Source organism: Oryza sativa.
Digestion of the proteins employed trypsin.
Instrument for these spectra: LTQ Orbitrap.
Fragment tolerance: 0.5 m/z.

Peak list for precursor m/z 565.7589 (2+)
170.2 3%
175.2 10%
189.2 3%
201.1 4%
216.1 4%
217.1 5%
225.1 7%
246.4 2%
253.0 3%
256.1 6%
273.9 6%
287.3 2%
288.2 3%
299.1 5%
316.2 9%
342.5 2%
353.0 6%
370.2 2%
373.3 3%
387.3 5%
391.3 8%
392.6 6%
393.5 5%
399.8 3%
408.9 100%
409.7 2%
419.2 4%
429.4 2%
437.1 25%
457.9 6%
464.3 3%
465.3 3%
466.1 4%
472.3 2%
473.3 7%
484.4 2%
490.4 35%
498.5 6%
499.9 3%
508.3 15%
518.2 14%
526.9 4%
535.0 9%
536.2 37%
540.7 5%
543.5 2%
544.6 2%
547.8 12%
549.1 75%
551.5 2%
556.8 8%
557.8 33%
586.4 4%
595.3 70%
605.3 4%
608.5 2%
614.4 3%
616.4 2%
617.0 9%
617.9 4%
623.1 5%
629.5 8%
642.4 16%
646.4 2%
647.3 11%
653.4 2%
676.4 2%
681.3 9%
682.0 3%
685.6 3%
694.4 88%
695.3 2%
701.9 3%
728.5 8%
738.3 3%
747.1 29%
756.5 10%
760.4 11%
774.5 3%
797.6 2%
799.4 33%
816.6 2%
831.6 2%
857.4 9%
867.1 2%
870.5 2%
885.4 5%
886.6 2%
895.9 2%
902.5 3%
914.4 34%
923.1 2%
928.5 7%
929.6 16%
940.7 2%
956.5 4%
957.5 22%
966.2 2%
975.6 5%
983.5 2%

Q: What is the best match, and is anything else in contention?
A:
#1 DTGYVSDFAR, probability 99%

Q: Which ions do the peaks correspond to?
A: y1 +R at 175.2, y5 at 595.3, y6 +V at 694.4, y7 +Y at 857.4, y8 +G at 914.4, b2 +DT at 217.1, b4 +GY at 437.1, b5 +V at 536.2, b7 +SD at 738.3, b8 +F at 885.4, b9 +A at 956.5, b3-H2O at 256.1, b4-H2O at 419.2, b5-H2O at 518.2, b6-H2O at 605.3, a2 at 189.2, y4 or y9^2 at 508.3, p-H2O^2 at 556.8, y6 iso1 at 695.3

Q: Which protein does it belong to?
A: Large ribosomal subunit protein uL5m (rpl5, Q9TGM0), residues 87 to 96; it is shared, with other genes numbering 1.

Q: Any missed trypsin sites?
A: Count: 0.

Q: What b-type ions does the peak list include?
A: b2, b4, b5, b7, b8 and b9.

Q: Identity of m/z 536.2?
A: The identity of the m/z 536.2 peak is b5: the first 5 residues (DTGYV), charge 1+.